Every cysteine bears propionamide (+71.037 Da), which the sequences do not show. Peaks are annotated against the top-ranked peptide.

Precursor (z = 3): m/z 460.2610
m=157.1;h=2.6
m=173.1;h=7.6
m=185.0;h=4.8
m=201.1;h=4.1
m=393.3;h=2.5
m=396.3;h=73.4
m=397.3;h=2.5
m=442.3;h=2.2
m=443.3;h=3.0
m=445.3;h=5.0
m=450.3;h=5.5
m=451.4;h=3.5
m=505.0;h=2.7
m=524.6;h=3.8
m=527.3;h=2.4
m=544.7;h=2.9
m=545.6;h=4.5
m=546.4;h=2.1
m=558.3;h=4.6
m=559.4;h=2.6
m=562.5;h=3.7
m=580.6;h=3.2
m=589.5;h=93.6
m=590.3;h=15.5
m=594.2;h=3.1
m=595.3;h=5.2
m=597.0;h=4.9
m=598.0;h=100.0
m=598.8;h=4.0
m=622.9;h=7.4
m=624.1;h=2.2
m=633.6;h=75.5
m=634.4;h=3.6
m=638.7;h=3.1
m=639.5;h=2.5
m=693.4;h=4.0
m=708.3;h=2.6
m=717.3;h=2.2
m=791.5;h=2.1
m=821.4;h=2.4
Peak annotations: 445.3 -> y4, 558.3 -> y5 +I, 505.0 -> y9 2+, 598.0 -> y11 2+ +AD, 633.6 -> y12 2+ +A, 185.0 -> b2 +IA, 708.3 -> b7, 821.4 -> b8 +I, 201.1 -> y2-NH3, 157.1 -> a2
Match: IAADHAEIILNAK (prob. 99%)
Modifications: none
Calculated mass: 1377.7616 Da
Precursor mass error: -0.3 ppm
Matched intensity: 42%
Bonds covered: 6 of 12
Stretches of unproven order: A3-D4, H5-E7, L10-K13

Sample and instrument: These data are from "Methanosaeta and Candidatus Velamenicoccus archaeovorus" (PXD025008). Conditions of this sample: run type: fraction series; organism: Methanosaeta and Candidatus Velamenicoccus archaeovorus (enrichment culture); material: cells; medium: methanogenic medium with limonene as carbon source; fraction: gel slice 10. Enzyme: trypsin. Mass spectrometer LTQ Orbitrap Velos, fragmentation CID. Fragments were measured at unit resolution, so match them within 0.5 m/z.